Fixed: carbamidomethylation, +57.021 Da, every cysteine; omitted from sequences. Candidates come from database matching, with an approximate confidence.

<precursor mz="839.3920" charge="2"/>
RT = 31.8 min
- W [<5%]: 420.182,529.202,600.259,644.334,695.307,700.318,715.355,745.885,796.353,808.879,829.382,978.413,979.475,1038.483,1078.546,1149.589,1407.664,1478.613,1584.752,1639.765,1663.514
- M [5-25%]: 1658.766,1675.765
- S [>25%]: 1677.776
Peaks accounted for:
y5: 644.334
y8 +TYA: 979.475
y9 +V: 1078.546
y10 +A: 1149.589
b4: 529.202
precursor: 1677.776
Suggested sequence: DFEHAVTYAPDWVK
Estimated confidence: fairly high, 90%
Modified residues: none
Monoisotopic mass: 1676.7835 Da
Error: -8.4 ppm
Matched intensity: 69%
Backbone bonds with an ion: 4 of 13
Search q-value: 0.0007
Source protein: Fatty acid synthase subunit beta (PDIGIT_LOCUS13349, A0A9W4UNV6)
Position in protein: 558-571
Order not fixed by the main ion series: D1-H4, T7-A9, P10-K14

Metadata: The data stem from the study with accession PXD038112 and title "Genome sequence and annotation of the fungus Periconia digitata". Species of origin: Periconia digitata. The sample: strain: Y3 (CNCM I-4278); material: mycelium. Proteolysis was carried out with trypsin. Mass spectrometer: timsTOF Pro.